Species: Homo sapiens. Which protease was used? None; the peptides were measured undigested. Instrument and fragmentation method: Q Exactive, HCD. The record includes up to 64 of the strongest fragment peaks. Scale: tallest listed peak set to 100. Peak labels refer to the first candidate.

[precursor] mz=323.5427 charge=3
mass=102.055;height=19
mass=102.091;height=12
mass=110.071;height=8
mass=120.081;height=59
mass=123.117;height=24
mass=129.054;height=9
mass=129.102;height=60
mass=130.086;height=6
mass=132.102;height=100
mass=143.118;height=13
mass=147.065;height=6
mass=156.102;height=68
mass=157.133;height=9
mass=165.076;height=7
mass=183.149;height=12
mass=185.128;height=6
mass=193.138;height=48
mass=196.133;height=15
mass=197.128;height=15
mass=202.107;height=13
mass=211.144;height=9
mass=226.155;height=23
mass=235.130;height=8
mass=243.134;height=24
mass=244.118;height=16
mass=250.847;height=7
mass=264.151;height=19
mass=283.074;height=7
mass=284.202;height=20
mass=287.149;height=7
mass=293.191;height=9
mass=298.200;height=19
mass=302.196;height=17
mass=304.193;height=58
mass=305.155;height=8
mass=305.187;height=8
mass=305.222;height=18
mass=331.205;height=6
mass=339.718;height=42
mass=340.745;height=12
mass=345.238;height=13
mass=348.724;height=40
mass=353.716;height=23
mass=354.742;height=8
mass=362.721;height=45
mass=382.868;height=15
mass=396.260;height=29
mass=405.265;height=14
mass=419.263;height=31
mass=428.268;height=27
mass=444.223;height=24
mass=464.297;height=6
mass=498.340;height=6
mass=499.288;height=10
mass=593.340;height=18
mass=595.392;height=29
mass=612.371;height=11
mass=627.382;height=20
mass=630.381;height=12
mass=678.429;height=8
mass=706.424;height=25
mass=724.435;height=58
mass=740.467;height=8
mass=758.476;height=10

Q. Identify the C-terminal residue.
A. That is leucine or isoleucine (L/I).

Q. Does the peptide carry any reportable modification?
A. No.

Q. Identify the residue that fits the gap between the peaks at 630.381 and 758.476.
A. The spacing of 128.095 matches lysine (K), whose residue mass is 128.095.

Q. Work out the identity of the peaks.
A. y1 +L = 132.10 | y6 = 630.38 | y7 +K = 758.48 | y8^2 +P = 428.27 | b2 +LP = 211.14 | b4 +KG = 396.26 | b6 +KA = 595.39 | b6^2 = 298.20 | b7^2 +L = 354.74 | b8^2 +E = 419.26 | y2-18 = 243.13 | y6-18 = 612.37 | y7-18 = 740.47 | a2 = 183.15 | imm(E) = 102.06

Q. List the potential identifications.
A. LPKGKALEL
Confidence: 0.99